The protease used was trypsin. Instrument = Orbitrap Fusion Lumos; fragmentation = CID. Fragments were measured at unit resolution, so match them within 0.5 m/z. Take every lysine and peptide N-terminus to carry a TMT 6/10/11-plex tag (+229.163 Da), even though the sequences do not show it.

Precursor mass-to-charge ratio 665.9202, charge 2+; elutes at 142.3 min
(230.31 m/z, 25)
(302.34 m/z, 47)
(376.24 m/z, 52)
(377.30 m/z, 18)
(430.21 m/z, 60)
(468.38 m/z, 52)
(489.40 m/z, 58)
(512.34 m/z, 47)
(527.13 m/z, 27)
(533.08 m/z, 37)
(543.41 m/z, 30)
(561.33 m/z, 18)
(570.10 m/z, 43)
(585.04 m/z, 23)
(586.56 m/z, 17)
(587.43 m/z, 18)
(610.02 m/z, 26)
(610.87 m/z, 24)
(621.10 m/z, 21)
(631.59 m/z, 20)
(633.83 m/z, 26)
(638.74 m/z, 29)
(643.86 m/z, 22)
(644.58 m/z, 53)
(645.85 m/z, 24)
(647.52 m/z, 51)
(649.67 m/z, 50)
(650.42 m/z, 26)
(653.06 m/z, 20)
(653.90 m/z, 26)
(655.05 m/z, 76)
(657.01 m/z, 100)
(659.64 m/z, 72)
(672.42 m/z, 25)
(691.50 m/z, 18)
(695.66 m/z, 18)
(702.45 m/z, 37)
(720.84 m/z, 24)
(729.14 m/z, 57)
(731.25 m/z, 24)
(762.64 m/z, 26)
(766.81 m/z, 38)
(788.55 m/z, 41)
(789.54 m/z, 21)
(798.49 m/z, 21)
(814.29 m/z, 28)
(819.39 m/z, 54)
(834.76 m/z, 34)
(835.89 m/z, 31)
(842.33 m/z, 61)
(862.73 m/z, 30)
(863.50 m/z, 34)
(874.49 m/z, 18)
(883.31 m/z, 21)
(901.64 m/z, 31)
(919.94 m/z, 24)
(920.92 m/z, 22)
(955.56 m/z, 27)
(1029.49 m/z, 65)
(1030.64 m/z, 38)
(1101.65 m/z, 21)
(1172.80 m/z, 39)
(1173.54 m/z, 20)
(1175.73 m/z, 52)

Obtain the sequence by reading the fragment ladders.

A neutral mass of 1329.826 Da follows from the precursor at m/z 665.9202 with charge 2+.

Beginning at water plus a proton (19.018), read the y ions from the C-terminus:
y1 376.24: +357.22 = K(+229.16)
y2 489.40: +113.16 = L/I
y4 659.64: +170.24 = maybe A + V, or G + L/I; order not shown
y5 788.55: +128.91 = E
y6 901.64: +113.09 = L/I
y7 1030.64: +129.00 = E
Final y -> MH+: 300.19 = A with the terminal +229.16

We read the b series from the N-terminus, starting from a proton (1.007):
b2 430.21: +429.20 = maybe A + E, or C + P, or L/I + S, or T + V, after taking off the terminal +229.16; order not shown
b3 543.41: +113.20 = L/I
b4 672.42: +129.01 = E
b6 842.33: +169.91 = maybe A + V, or G + L/I; order not shown
b7 955.56: +113.23 = L/I
Gap between the last b ion and the whole peptide (MH+, less water): 357.26 = K(+229.16)

These singly charged ions give only part of the sequence: AELE[gap 169.91]LK. I and L are not distinguished.

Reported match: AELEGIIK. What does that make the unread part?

- GI: calculated 170.106, observed 169.91
Total: 1329.827 Da calculated, 1329.826 Da from the precursor.

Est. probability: 0.99
Fragment annotation: y1 376.24; y1 iso1 377.30; b2 430.21; y2 489.40; b3 543.41; precursor-H2O^2 657.01; y4 659.64; b4 672.42; y5 788.55; y5 iso1 789.54; b6 842.33; y6 901.64; b7 955.56; y7 1030.64